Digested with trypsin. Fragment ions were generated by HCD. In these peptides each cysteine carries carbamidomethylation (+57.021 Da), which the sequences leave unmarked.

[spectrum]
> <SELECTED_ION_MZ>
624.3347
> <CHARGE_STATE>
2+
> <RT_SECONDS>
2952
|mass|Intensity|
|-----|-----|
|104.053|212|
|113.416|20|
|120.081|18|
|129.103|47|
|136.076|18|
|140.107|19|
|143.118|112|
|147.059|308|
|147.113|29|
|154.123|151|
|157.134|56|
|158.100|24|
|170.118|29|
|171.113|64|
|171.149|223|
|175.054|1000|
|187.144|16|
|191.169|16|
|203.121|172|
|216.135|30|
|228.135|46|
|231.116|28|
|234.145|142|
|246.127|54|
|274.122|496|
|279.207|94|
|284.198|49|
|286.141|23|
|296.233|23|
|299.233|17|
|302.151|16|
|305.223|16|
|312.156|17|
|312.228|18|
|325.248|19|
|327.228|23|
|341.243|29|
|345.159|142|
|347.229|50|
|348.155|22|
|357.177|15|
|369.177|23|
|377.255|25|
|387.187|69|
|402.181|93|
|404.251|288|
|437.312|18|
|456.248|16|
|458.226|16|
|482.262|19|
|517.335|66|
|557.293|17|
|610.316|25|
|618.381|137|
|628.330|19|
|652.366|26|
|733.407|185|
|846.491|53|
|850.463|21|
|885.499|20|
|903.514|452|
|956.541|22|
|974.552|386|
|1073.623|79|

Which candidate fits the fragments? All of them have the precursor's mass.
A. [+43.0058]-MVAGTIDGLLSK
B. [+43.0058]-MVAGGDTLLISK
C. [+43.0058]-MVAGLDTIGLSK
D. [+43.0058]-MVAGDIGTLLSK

Candidate C: [+43.0058]-MVAGLDTIGLSK.

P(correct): 90%
Explained peaks:
immonium M 104.053
y1-H2O 129.103
internal VA-CO 143.118
a1 147.059
y1 147.113
internal VA 171.113
b1 175.054
y2-H2O 216.135
internal VAG 228.135
y2 234.145
a2 246.127
b2 274.122
internal IGL 284.198
internal GLD 286.141
b3 345.159
y3 347.229
internal AGLD 357.177
internal GLDT 387.187
b4 402.181
y4 404.251
y5 517.335
y6 618.381
y7 733.407
y8 846.491
y9-H2O 885.499
y9 903.514
y10-H2O 956.541
y10 974.552
y11 1073.623